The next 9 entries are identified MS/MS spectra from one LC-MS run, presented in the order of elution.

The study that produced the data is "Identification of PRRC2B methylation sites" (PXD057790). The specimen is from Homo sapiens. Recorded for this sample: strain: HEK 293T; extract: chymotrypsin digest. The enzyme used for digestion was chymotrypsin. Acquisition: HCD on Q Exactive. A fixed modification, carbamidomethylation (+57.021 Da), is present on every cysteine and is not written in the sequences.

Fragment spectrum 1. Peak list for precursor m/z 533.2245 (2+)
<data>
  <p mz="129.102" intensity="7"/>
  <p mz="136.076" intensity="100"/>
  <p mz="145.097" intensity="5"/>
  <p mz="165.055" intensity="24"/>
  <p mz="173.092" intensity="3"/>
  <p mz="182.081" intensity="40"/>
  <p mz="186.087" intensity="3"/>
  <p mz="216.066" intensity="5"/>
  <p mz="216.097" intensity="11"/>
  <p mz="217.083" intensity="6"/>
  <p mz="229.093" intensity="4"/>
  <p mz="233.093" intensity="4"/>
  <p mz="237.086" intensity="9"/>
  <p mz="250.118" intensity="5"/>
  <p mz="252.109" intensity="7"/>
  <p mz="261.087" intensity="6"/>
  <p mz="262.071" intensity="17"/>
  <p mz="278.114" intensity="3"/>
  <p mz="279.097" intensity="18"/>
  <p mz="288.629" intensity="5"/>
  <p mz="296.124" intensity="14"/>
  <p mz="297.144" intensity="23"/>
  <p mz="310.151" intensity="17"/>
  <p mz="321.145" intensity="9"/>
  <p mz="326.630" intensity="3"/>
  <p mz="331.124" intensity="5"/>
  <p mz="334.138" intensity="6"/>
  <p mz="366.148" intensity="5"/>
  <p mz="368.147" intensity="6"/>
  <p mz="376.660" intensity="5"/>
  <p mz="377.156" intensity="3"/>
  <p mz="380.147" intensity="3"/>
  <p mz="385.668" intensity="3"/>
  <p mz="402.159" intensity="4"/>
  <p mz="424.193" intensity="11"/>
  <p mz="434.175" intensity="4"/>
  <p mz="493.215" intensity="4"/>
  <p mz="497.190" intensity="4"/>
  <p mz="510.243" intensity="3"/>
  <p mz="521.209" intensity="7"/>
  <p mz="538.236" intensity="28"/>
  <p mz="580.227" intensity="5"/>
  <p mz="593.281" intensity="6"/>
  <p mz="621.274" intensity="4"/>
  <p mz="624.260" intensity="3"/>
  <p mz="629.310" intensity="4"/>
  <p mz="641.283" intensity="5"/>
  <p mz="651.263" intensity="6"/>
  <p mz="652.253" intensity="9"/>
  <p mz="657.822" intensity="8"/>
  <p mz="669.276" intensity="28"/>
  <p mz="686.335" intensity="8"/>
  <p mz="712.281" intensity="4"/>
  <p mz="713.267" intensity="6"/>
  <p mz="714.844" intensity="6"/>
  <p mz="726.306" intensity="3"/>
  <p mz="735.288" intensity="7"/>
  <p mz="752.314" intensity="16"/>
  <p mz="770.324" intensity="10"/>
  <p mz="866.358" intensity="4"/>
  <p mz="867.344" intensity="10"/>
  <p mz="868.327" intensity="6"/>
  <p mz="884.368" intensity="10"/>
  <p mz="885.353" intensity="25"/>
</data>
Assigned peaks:
136.076,Imm-Y
145.097,a2
173.092,b2
182.081,y1
216.097,int TN
229.093,int NN
233.093,int MT
252.109,int HN
278.114,y2-H2O
279.097,y2-NH3
296.124,y2
310.151,b3
326.630,b6-NH3(2+)
376.660,b7-H2O(2+)
377.156,b7-NH3(2+)
380.147,y3-NH3
385.668,b7(2+)
424.193,b4
434.175,b8-NH3(2+)
497.190,int HNNM
510.243,a5
521.209,b5-NH3
538.236,b5
641.283,a6
651.263,b6-H2O
652.253,b6-NH3
669.276,b6
752.314,b7-H2O
770.324,b7
866.358,b8-H2O
867.344,b8-NH3
884.368,b8
Leading candidate: TAHNNMTNY (99%)

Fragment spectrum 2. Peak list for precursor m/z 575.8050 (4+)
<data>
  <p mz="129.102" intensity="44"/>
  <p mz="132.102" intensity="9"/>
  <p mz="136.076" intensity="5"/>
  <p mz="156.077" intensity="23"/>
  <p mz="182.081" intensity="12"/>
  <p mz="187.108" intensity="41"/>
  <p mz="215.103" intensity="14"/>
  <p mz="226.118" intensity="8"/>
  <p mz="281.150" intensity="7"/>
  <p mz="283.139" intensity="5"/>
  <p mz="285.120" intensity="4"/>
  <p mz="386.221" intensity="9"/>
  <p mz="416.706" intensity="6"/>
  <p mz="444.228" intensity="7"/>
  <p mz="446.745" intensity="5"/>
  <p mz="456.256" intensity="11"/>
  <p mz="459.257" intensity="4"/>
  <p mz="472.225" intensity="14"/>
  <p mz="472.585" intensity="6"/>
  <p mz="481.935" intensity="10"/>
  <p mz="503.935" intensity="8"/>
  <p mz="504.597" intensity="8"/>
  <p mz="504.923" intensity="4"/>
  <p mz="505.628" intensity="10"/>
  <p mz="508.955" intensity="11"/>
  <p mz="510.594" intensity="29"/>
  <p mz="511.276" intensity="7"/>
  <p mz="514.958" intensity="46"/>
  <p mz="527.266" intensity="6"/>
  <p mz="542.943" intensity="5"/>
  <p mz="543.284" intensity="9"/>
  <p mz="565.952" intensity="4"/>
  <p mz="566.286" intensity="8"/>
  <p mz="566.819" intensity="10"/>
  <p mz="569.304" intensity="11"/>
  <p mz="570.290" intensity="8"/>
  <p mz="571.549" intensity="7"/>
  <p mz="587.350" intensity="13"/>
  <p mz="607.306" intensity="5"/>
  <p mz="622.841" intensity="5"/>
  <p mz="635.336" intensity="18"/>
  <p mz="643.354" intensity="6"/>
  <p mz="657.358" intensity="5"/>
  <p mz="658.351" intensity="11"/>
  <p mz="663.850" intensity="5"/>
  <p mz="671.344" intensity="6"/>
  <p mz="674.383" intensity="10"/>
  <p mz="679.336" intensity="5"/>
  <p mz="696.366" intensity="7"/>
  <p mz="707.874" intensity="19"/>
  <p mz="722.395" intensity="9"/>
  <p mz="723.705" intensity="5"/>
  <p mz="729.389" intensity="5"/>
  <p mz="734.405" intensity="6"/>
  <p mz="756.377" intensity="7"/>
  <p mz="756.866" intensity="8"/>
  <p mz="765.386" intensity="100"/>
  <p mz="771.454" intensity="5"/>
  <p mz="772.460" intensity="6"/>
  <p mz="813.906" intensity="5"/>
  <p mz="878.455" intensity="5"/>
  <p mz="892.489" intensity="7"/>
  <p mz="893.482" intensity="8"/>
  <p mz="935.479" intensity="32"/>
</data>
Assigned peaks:
132.102,y1
386.221,y8(2+)
510.594,b14(3+)
542.943,b15(3+)
571.549,parent-NH3(4+)
587.350,y6
657.358,y7-NH3
674.383,y7
707.874,b13(2+)
723.705,b21(3+)
756.377,b14-H2O(2+)
756.866,b14-NH3(2+)
765.386,b14(2+)
813.906,b15(2+)
Leading candidate: STSKRITRPGNTDDPSGGNKVL (90%)

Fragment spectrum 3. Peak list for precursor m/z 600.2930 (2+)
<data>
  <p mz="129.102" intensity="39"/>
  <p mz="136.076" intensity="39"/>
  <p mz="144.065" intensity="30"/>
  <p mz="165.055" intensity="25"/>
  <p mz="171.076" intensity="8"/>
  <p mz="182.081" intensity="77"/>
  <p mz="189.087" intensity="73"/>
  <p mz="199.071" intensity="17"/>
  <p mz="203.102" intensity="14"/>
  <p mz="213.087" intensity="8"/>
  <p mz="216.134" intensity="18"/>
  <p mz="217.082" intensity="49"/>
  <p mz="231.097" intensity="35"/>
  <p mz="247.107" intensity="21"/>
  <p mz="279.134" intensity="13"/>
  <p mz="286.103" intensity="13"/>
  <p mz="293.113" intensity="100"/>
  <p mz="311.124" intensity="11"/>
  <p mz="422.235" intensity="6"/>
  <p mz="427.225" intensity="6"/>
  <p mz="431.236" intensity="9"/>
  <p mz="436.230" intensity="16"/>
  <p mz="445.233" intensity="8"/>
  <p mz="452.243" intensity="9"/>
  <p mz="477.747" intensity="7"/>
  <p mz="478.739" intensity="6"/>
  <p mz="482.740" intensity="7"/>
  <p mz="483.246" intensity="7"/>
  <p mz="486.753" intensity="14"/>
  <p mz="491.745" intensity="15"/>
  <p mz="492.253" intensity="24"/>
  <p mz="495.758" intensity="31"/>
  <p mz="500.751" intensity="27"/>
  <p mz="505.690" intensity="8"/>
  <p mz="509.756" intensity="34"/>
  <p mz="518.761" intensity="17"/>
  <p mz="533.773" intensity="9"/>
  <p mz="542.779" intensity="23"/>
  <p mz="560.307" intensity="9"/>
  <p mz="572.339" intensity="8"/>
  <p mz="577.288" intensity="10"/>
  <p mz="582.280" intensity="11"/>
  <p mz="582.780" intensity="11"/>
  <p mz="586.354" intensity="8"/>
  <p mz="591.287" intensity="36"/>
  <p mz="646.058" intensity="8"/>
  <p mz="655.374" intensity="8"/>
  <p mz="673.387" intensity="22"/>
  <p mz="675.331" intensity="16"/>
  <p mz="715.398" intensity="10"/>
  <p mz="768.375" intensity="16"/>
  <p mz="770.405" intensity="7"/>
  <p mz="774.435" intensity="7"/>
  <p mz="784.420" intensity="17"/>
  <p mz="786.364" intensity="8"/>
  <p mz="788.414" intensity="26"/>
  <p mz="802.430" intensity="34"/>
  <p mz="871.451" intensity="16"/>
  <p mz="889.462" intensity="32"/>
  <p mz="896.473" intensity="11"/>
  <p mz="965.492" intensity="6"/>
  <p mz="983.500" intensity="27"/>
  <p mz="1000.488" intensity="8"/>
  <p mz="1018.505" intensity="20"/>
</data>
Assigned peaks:
136.076,Imm-Y
182.081,y1
189.087,a2
199.071,b2-H2O
203.102,int TE-CO
213.087,int TE-H2O
216.134,int SK
217.082,b2
231.097,int TE
286.103,b3-H2O
293.113,y2-H2O
311.124,y2
436.230,b8-H2O(2+)
445.233,b8(2+)
483.246,y8-H2O(2+)
492.253,y8(2+)
500.751,b9-H2O(2+)
509.756,b9(2+)
533.773,y9-H2O(2+)
542.779,y9(2+)
560.307,b5
591.287,parent-H2O(2+)
675.331,b6
768.375,y6
770.405,b7-H2O
788.414,b7
871.451,b8-H2O
889.462,b8
896.473,y7
965.492,y8-H2O
983.500,y8
1000.488,b9-H2O
1018.505,b9
Leading candidate: DTSKKDLTEY (99%)

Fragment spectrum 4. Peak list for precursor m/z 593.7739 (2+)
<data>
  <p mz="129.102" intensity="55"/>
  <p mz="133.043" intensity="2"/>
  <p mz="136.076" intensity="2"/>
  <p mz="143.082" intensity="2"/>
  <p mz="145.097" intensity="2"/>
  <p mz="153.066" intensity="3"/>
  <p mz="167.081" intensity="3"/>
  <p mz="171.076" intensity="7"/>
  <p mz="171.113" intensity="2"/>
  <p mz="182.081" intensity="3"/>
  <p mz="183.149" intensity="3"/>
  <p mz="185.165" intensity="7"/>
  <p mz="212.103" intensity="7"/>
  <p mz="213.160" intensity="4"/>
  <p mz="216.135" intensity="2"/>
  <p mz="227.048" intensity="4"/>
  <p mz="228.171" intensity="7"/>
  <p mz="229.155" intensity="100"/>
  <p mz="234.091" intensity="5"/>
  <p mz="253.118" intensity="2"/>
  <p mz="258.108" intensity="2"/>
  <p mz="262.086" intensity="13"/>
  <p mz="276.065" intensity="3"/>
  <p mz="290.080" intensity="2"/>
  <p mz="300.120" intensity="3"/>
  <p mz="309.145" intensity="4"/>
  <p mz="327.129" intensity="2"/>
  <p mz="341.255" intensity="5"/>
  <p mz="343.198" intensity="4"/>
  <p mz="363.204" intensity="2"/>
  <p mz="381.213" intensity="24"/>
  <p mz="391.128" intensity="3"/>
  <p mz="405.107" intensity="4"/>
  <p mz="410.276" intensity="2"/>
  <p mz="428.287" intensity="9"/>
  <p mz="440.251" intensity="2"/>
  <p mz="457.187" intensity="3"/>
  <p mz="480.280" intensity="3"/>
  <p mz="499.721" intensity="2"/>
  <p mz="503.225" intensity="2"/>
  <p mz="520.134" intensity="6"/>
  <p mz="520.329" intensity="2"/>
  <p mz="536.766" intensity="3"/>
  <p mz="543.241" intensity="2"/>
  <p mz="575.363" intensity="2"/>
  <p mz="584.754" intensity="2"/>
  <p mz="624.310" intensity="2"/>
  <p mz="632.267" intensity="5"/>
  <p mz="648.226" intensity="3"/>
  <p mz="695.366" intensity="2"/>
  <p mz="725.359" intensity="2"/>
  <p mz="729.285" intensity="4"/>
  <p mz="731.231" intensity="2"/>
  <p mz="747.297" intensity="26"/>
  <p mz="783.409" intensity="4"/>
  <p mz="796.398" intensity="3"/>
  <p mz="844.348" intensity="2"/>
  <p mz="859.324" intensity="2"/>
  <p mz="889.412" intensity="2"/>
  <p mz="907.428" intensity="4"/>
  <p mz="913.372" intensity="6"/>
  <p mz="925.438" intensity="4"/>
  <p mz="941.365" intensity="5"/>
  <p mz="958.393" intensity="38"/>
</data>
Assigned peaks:
133.043,Imm-C(cam)
212.103,int PN
228.171,b2
229.155,y2
262.086,int CE-CO
276.065,int DC
290.080,int CE
327.129,int DPN
343.198,b3
405.107,int DCE
440.251,y4
503.225,b4
520.134,int DCED
632.267,b5
729.285,b6-H2O
747.297,b6
844.348,b7
941.365,b8-NH3
958.393,b8
Leading candidate: VKDCEDPNPL (99%)

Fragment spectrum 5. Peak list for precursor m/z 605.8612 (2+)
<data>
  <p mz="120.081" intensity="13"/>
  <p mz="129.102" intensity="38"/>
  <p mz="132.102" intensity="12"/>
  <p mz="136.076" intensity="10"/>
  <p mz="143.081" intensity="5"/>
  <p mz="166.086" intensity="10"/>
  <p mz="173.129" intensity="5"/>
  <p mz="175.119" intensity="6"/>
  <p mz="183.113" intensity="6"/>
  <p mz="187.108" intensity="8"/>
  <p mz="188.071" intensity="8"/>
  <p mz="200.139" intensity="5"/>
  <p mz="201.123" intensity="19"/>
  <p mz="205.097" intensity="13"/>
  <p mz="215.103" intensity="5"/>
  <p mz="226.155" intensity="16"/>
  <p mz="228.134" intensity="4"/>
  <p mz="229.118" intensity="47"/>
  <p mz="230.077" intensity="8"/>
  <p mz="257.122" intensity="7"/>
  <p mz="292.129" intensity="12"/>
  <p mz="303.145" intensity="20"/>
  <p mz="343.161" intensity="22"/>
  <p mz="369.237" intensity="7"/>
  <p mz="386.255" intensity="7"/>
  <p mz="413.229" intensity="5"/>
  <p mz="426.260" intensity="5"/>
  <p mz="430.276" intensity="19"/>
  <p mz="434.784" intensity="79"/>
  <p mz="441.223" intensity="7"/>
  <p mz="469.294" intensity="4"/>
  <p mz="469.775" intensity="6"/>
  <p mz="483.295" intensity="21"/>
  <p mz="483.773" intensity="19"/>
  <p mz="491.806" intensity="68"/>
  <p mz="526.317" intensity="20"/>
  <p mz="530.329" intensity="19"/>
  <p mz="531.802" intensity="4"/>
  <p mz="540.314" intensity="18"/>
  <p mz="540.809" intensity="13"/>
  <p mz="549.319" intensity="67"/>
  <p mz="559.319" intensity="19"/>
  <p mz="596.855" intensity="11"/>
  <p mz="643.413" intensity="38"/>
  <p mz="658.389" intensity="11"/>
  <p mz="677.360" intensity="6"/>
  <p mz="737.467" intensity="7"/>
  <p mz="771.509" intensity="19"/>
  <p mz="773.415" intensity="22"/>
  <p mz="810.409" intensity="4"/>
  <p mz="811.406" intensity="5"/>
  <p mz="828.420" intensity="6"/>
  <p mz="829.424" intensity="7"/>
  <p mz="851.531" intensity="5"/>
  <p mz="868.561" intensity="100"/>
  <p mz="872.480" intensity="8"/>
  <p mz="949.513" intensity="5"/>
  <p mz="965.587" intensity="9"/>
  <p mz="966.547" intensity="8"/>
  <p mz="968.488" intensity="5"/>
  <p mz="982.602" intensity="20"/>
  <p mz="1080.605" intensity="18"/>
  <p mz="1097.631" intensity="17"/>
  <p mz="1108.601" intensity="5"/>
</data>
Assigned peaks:
132.102,y1
201.123,a2
226.155,int PK
229.118,b2
230.077,int DN
343.161,b3
386.255,y6(2+)
434.784,y7(2+)
483.295,y8-NH3(2+)
483.773,b8(2+)
491.806,y8(2+)
530.329,y4
531.802,b9-NH3(2+)
540.314,b9(2+)
540.809,y9-NH3(2+)
549.319,y9(2+)
596.855,parent-H2O(2+)
643.413,y5
737.467,int PKLREL
771.509,y6
851.531,y7-NH3
868.561,y7
949.513,b8-NH3
982.602,y8
1080.605,y9-NH3
1097.631,y9
Leading candidate: IDNPKLRELL (99%)

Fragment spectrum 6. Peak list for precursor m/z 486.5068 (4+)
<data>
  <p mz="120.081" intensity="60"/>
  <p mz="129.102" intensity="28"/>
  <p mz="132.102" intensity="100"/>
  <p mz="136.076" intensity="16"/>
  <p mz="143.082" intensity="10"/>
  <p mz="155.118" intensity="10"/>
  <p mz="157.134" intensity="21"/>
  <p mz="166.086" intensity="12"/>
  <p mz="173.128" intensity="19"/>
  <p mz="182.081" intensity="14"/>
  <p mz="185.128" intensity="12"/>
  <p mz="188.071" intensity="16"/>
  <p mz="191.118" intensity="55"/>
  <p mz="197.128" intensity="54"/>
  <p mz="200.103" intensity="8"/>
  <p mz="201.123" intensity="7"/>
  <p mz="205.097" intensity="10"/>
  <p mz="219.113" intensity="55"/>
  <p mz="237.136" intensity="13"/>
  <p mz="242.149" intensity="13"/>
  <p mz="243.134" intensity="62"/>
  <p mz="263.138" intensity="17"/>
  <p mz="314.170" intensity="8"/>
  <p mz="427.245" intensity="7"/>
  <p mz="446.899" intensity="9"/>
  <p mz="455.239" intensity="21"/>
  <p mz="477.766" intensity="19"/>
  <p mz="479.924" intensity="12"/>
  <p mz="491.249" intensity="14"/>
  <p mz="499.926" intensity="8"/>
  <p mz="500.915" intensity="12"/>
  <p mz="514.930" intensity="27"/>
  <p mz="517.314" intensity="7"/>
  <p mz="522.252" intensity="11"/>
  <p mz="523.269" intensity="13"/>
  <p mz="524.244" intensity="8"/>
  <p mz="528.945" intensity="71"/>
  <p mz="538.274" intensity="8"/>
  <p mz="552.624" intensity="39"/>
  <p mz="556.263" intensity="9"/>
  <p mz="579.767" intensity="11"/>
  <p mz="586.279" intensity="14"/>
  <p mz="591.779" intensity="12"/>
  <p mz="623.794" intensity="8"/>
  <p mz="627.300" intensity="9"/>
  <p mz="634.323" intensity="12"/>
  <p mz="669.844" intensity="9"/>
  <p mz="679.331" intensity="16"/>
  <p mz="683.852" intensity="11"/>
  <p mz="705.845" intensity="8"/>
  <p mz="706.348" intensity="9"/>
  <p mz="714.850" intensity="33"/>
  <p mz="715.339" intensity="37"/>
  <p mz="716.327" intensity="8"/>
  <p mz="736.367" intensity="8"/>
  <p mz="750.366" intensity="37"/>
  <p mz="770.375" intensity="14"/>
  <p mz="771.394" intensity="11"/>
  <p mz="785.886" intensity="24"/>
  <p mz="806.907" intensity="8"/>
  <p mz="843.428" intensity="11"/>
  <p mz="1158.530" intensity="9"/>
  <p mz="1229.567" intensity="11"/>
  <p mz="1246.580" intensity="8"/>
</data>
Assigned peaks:
120.081,Imm-F
132.102,y1
143.082,int AA
157.134,int AI-CO
185.128,int AI
191.118,a2
200.103,int AQ
219.113,b2
237.136,int VH
242.149,y2-H2O
243.134,y2-NH3
314.170,y3-NH3
427.245,a4
455.239,b4
477.766,y10-NH3(2+)
522.252,b9(2+)
538.274,b15(3+)
579.767,b10(2+)
586.279,b5
679.331,b12(2+)
705.845,b13-H2O(2+)
706.348,b13-H2O(2+) isotope
714.850,b13(2+)
750.366,b14(2+)
806.907,b15(2+)
843.428,b7
1158.530,b10
1229.567,b11
Leading candidate: AFVHMEKEADAKAAIAQL (99%)

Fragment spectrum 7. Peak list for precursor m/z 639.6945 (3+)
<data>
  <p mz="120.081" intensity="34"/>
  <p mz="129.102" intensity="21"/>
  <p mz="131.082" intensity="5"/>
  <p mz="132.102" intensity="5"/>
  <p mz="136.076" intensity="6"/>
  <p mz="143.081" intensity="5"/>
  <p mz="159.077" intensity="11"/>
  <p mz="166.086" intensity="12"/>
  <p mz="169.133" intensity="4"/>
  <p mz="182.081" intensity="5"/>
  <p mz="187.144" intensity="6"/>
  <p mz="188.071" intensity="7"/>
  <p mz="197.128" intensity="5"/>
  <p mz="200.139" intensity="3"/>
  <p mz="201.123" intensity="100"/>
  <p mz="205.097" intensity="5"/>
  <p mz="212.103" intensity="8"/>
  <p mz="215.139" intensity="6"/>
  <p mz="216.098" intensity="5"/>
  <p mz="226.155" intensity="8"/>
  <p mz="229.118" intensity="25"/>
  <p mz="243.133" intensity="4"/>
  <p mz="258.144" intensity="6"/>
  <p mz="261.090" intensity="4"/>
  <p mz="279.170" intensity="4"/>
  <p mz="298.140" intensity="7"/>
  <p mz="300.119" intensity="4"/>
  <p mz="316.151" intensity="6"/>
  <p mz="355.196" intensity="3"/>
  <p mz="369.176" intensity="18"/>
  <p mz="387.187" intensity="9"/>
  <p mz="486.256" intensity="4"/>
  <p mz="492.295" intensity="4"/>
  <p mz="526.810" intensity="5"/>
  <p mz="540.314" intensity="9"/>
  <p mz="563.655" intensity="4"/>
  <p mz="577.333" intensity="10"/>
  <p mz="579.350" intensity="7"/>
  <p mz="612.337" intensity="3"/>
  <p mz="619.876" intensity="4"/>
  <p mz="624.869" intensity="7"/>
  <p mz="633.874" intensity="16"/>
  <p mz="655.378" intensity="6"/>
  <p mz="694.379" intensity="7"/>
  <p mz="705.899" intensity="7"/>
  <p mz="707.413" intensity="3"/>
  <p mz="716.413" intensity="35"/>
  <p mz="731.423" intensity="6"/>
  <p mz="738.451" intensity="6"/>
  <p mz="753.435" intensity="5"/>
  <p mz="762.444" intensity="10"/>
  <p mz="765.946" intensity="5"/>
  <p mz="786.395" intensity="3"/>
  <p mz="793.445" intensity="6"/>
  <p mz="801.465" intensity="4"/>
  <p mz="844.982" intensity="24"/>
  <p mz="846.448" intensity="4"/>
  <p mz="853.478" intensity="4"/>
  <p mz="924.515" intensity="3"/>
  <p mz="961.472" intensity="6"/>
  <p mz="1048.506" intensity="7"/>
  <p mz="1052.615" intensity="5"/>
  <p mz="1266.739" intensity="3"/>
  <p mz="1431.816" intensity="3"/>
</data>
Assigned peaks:
120.081,Imm-F
131.082,int SA-CO
159.077,int SA
166.086,y1
169.133,int VP-CO
187.144,int TI-CO
197.128,int VP
200.139,int AK
201.123,a2
215.139,int TI
226.155,int PK
229.118,b2
258.144,int KE
279.170,y2
298.140,b3-H2O
316.151,b3
355.196,int PKE
369.176,b4-H2O
387.187,b4
486.256,b5
540.314,int PKEGK
563.655,y16(3+)
579.350,y5
694.379,y6
707.413,y13-H2O(2+)
716.413,y13(2+)
765.946,y14(2+)
793.445,y7
801.465,y15(2+)
844.982,y16(2+)
1431.816,y13
Leading candidate: DISAVPKEGKVVDAKTIF (99%)

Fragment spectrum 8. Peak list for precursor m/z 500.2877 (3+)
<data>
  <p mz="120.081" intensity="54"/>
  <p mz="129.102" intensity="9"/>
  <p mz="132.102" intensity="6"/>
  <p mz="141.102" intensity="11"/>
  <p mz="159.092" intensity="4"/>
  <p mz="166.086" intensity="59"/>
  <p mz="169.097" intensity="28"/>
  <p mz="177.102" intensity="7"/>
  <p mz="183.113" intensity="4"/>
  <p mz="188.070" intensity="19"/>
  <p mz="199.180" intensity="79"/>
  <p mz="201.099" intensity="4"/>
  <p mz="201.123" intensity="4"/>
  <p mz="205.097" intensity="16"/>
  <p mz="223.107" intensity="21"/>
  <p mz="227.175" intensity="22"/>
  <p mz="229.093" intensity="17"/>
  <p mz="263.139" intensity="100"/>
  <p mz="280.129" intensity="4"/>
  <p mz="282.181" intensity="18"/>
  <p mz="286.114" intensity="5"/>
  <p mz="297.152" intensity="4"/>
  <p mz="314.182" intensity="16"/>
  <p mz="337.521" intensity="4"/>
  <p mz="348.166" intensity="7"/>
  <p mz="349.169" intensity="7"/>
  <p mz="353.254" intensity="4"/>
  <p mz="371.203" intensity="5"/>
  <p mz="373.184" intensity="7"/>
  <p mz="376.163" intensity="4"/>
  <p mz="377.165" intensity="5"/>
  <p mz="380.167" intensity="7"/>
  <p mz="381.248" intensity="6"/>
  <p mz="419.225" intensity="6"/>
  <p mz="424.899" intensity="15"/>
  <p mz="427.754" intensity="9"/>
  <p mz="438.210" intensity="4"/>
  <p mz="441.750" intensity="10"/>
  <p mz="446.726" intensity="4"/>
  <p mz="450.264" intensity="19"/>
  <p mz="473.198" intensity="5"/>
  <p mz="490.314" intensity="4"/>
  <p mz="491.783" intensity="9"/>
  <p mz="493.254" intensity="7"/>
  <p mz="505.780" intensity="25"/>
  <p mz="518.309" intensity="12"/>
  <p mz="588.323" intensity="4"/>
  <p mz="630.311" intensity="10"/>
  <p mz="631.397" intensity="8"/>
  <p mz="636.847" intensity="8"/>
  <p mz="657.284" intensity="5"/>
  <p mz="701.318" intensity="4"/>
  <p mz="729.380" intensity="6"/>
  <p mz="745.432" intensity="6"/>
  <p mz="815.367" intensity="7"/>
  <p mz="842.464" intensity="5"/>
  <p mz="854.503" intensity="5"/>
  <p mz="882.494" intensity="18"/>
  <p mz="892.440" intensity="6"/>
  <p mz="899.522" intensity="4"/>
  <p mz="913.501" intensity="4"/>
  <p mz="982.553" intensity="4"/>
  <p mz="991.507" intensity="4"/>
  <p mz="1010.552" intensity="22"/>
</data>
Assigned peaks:
120.081,Imm-F
141.102,int PA-CO
166.086,y1
169.097,int PA
199.180,a2
227.175,b2
263.139,y2
282.181,int LPA
373.184,y3-H2O
380.167,int NHQ
381.248,int PAIV
424.899,y11(3+)
438.210,y7-NH3(2+)
446.726,y7(2+)
493.254,int INHQ
518.309,int PAIVH
588.323,y10(2+)
631.397,int PAIVHI
636.847,y11(2+)
892.440,y7
991.507,y8
Leading candidate: LLPAIVHINHQPF (99%)

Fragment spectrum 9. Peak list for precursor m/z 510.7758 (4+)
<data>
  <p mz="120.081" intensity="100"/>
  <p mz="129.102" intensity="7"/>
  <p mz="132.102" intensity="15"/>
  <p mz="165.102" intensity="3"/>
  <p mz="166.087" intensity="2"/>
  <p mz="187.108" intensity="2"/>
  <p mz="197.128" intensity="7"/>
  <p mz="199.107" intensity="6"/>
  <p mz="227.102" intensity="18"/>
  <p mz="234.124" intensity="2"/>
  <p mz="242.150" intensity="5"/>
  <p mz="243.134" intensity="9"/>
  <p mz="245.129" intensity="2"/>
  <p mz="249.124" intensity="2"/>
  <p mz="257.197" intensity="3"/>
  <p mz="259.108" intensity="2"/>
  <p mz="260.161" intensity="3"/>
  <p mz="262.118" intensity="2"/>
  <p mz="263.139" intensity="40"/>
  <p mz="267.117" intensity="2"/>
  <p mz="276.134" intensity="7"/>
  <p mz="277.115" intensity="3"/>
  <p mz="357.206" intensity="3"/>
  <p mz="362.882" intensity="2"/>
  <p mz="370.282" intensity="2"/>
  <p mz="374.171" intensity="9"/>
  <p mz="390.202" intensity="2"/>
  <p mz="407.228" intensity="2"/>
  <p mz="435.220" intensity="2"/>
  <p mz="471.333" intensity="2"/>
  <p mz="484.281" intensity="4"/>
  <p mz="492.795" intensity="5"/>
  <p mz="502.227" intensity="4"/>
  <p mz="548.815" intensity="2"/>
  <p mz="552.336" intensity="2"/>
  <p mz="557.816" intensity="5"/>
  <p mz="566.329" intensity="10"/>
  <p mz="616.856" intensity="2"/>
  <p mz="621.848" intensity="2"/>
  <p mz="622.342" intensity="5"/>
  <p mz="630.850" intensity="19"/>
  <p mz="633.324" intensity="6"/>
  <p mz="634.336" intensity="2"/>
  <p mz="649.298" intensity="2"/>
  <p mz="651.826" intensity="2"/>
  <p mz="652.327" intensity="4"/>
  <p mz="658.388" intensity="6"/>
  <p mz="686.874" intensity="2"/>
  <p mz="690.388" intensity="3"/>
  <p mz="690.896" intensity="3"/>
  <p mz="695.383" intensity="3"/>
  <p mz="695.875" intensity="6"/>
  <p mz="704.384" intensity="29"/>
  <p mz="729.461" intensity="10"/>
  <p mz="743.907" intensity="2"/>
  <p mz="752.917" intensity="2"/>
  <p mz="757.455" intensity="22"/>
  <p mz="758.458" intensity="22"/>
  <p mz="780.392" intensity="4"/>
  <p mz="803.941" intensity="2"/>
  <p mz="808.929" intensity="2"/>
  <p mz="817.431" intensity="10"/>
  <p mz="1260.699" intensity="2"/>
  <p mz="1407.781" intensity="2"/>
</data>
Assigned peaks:
120.081,Imm-F
129.102,b2(2+)
132.102,y1
199.107,int PE-CO
227.102,int PE
234.124,int NF-CO
242.150,y2-H2O
243.134,y2-NH3
245.129,int FP
257.197,b2
260.161,y2
262.118,int NF
276.134,int FQ
370.282,b3
374.171,int EFP
390.202,y3-NH3
407.228,y3
471.333,b4
484.281,b9-NH3(2+)
492.795,b9(2+)
502.227,int PEFQ
557.816,b10-NH3(2+)
566.329,b10(2+)
621.848,b11-H2O(2+)
622.342,b11-NH3(2+)
630.850,b11(2+)
633.324,y5
695.383,b12-H2O(2+)
695.875,b12-NH3(2+)
704.384,b12(2+)
743.907,b13-H2O(2+)
752.917,b13(2+)
780.392,y6
817.431,b14(2+)
1260.699,b11
Leading candidate: KKLTGKDVNFEFPEFQL (99%)